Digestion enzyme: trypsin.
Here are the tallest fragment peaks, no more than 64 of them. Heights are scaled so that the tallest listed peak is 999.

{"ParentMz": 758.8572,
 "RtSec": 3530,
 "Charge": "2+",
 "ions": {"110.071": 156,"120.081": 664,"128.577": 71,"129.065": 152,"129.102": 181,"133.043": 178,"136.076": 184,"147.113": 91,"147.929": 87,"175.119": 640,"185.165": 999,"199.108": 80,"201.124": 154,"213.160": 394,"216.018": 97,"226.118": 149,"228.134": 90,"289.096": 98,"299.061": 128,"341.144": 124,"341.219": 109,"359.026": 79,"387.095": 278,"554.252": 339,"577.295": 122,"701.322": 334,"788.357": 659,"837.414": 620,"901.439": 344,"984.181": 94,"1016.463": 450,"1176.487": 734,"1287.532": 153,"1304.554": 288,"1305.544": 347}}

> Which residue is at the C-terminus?
It is arginine (R).

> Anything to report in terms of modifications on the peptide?
Yes, record carbamidomethylation on C4.

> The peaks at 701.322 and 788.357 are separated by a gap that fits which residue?
Observed 87.035, residue mass 87.032, matched to serine (S).

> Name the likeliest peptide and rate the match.
LVQC(+57.02)DLSFSYER - near certain, 99%

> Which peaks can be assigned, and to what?
175.119 -> y1, 554.252 -> y4, 701.322 -> y5, 788.357 -> y6, 901.439 -> y7, 1016.463 -> y8, 1176.487 -> y9, 1304.554 -> y10, 213.160 -> b2, 341.219 -> b3, 1287.532 -> y10-NH3, 185.165 -> a2, 201.124 -> int LS, 228.134 -> int VQ, 289.096 -> int QC(+57.02), 120.081 -> immonium F, 133.043 -> immonium C(cam), 136.076 -> immonium Y

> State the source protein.
Periplasmic protein (B0X41_07420, A0AB36KCC8, Helicobacter pylori), residues 36 to 47; number of other genes with the same peptide: 32.

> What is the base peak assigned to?
m/z 185.165, ion a2, the first 2 residues (LV), charge 1+, minus CO.